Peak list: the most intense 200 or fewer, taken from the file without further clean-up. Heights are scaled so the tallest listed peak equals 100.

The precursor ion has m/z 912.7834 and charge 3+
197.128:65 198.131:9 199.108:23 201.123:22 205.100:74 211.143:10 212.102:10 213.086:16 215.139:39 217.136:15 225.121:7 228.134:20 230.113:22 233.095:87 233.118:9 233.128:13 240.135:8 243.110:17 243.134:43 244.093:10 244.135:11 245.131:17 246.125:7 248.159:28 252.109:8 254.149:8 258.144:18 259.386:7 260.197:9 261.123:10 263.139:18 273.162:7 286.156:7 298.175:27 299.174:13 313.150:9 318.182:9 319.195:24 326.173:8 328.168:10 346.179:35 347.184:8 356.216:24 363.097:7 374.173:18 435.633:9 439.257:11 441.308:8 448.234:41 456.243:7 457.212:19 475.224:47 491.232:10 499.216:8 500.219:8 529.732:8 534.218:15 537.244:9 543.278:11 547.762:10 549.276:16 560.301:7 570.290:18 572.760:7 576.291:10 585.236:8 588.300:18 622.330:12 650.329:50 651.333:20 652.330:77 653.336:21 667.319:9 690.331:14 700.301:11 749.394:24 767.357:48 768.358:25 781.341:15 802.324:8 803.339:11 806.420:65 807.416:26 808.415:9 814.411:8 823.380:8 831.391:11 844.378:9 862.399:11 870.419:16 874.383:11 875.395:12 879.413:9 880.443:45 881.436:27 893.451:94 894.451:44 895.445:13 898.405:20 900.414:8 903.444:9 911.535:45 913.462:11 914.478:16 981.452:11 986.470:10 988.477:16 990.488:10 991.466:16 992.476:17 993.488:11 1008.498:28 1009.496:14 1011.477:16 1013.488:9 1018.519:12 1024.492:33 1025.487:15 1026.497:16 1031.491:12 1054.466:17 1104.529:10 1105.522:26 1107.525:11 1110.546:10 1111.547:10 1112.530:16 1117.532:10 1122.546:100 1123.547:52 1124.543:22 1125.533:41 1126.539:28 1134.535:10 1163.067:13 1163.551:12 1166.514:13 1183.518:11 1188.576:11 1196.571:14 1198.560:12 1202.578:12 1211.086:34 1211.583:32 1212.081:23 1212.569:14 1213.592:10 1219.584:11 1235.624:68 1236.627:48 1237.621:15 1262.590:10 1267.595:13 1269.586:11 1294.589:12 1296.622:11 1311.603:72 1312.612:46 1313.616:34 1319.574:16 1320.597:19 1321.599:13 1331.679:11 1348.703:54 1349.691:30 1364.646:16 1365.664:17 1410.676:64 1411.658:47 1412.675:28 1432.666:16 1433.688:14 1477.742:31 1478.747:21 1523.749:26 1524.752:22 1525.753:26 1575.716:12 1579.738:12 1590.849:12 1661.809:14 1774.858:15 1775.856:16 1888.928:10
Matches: {"LTTPTYGDLNHLVS(fo)ATMSGVTTC(cam)LR": 0.90}
Modified residues: formylation on S14 and carbamidomethylation on C23; Calculated monoisotopic mass: 2735.3259 Da; Cleavages seen: 15 of 24; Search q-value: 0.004; Neutral mass: 2735.328 Da; Residues whose order the peaks leave open: L1-T2, P4-L9, N10-H11, C23-R25
Peak assignments: 448.234 is y(3), 549.276 is y(4), 650.329 is y(5), 749.394 is y(6), 806.420 is y(7), 893.451 is y(8), 1024.492 is y(9), 1125.533 is y(10), 1196.571 is y(11), 1311.603 is y(12), 1410.676 is y(13), 1523.749 is y(14), 1774.858 is y(16), 1211.086 is y(22)²⁺, 215.139 is b(2), 1213.592 is b(11), 1107.525 is y(10)-H2O, 1294.589 is y(12)-NH3, 879.413 is y(16)-NH3²⁺, 1202.578 is y(22)-NH3²⁺, 197.128 is b(2)-H2O, 298.175 is b(3)-H2O, 831.391 is b(8)-H2O, 240.135 is GVT-H2O internal, 258.144 is GVT internal, 534.218 is PTYGD internal, 198.131 is b(2)-H2O iso1, 651.333 is y(5) iso1, 894.451 is y(8) iso1, 1025.487 is y(9) iso1, 1026.497 is y(9) iso2, 1126.539 is y(10) iso1, 1211.583 is y(22)²⁺ iso1, 1212.081 is y(22)²⁺ iso2, 1312.612 is y(12) iso1, 1313.616 is y(12) iso2, 1524.752 is y(14) iso1, 1525.753 is y(14) iso2, 1775.856 is y(16) iso1

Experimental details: Organism(s): Ovis aries. The sample: strain: hair sheep. The enzyme used for digestion was trypsin. Run on Q Exactive Plus.